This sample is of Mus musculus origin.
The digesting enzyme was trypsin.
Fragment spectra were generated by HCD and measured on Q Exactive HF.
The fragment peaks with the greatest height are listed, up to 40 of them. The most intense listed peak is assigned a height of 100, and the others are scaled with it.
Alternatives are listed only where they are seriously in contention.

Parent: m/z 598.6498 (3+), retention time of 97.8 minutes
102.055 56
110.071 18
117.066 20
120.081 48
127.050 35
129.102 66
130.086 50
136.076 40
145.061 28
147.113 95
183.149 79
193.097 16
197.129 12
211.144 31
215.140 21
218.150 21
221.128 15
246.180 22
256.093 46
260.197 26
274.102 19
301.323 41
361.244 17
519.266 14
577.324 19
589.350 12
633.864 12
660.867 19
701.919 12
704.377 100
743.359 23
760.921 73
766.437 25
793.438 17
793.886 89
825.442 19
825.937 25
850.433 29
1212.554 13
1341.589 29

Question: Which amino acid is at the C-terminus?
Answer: Lysine (K)

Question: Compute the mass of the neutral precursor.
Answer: The value is 1792.928 Da, the product of (m/z − 1.00728) and 3.

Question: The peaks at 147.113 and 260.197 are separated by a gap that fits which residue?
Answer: The peaks are 113.084 apart, matching leucine or isoleucine (L/I) with residue mass 113.084.

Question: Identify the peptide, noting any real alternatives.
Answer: {"GSELSERIEGFVETLK": 0.99}

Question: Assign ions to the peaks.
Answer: immonium E (102.055), a2 (117.066), immonium F (120.081), b2-H2O (127.050), y1-H2O (129.102), y1-NH3 (130.086), b2 (145.061), y1 (147.113), int(TL-H2O) (197.129), int(TL) (215.140), b3-H2O (256.093), y2 (260.197), b3 (274.102), y3 (361.244), y5 (589.350), y11²⁺ (660.867), y12²⁺ (704.377), y13²⁺ (760.921), y7 (793.438), y14²⁺ (825.442), y14²⁺ iso1 (825.937)

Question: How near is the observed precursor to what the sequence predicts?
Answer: The error is +3.8 ppm, given a calculated m/z of 598.6475.

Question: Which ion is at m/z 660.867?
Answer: mz=660.867; ion=y11²⁺; description=the last 11 residues (ERIEGFVETLK), charge 2+

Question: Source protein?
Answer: Translation initiation factor eIF2B subunit beta (Eif2b2, Q99LD9), residues 8 to 23.

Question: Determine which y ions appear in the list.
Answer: y1, y2, y3, y5, y7, y11, y12, y13 and y14.